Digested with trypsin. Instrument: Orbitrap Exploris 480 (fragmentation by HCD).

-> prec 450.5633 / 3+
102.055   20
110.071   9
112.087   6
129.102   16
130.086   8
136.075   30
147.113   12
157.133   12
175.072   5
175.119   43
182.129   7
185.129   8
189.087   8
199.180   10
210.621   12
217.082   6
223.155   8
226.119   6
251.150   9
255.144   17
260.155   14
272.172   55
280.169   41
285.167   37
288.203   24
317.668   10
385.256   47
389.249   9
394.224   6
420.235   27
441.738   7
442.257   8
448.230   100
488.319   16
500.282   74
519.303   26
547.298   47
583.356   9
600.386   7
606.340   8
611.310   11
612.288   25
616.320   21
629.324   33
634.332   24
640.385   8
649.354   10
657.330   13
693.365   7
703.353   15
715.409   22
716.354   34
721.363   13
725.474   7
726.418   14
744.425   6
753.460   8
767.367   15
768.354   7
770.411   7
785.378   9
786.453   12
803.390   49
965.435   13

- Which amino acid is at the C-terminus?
  Residue: arginine (R).

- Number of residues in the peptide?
  11 amino acid residues.

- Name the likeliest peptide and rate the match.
  - RQYVSSEDIPR (high)

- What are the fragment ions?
  imm E 102.055; imm R-17 112.087; imm Y 136.075; int. SS 175.072; y(1) 175.119; int. SE-28 189.087; int. SE 217.082; y(2)-17 255.144; y(2) 272.172; b(2) 285.167; b(5)^2 317.668; y(3) 385.256; a(3) 420.235; b(3) 448.230; y(4) 500.282; a(4) 519.303; b(4) 547.298; a(5) 606.340; y(5)-18 611.310; b(5)-18 616.320; y(5) 629.324; b(5) 634.332; a(6) 693.365; b(6)-18 703.353; y(6) 716.354; b(6) 721.363; y(7)-18 785.378; y(7) 803.390; b(8) 965.435

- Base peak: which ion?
  Peak at m/z 448.230, assigned b(3): the first 3 residues (RQY), charge 1+.

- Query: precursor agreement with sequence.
  That is an error of -4.0 ppm, since the calculated m/z is 450.5651.

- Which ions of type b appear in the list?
  b2, b3, b4, b5, b6 and b8.

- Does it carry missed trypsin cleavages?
  After R1; 1 in total.